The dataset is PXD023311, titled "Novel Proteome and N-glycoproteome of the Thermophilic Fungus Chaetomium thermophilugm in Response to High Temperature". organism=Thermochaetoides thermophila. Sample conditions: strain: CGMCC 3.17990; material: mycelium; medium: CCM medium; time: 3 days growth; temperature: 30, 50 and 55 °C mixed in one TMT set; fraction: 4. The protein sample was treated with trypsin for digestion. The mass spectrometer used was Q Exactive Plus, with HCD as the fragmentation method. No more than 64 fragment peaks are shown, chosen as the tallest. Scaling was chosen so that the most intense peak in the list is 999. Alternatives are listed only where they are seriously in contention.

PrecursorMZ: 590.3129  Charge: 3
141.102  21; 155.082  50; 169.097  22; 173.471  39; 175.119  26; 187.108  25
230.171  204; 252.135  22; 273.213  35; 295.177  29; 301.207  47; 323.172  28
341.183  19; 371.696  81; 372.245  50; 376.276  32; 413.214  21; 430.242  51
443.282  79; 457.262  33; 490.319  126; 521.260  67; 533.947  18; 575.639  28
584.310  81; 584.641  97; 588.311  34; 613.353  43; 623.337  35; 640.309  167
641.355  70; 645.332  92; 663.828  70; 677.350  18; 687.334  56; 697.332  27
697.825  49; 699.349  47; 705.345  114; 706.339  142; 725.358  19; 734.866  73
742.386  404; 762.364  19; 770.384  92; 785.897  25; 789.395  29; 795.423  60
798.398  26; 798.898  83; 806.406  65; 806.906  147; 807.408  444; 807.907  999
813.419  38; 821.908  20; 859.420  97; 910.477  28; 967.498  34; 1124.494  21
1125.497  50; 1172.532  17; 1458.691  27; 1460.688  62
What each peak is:
tag ion	230.171
a1+	273.213
b1+	301.207
b2+	372.245
y1+	376.276
b3+	443.282
y2+	490.319
precursor-H2O+++	584.310
precursor-NH3+++	584.641
y10++	663.828
y11++	699.349
y12++	734.866
Suggested sequence: [+229.1629]-AAAPQQASSTDNK[+229.1629] + a sodium ion in place of a proton (+21.982 Da) (site open)
Confidence: 0.40
Neutral mass: 1767.917 Da